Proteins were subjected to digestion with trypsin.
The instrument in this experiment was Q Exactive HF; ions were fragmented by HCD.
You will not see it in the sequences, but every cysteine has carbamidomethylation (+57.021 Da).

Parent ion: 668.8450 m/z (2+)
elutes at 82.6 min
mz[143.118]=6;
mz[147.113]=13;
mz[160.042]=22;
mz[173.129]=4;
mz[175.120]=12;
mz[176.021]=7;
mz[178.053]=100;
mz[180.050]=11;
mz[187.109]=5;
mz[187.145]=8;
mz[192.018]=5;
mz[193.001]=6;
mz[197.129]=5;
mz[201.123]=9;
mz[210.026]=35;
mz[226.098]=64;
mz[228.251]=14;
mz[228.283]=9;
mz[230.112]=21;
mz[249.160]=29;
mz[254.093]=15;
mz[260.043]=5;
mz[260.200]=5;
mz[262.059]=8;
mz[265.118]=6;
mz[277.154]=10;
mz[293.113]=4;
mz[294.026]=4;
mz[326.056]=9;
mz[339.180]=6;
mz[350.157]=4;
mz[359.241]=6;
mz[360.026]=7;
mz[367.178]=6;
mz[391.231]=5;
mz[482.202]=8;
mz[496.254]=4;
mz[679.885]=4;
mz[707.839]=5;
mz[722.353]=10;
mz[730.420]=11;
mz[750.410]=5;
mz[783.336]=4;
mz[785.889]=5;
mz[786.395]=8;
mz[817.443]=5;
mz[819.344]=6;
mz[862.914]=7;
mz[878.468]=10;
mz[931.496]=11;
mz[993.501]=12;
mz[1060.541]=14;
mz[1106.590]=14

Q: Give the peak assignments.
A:
147.113  y(1)
249.160  a(2)
260.200  y(2)
277.154  b(2)
391.231  y(3)
730.420  y(6)
817.443  y(7)
931.496  y(8)
1060.541  y(9)

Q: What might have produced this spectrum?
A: IYENSPLEMIK (confident, 99%)

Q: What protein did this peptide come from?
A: beta-N-acetylhexosaminidase (LOC112455105, A0A6J1PS29, Temnothorax curvispinosus), residues 499 to 509.

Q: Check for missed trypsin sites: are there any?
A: Zero.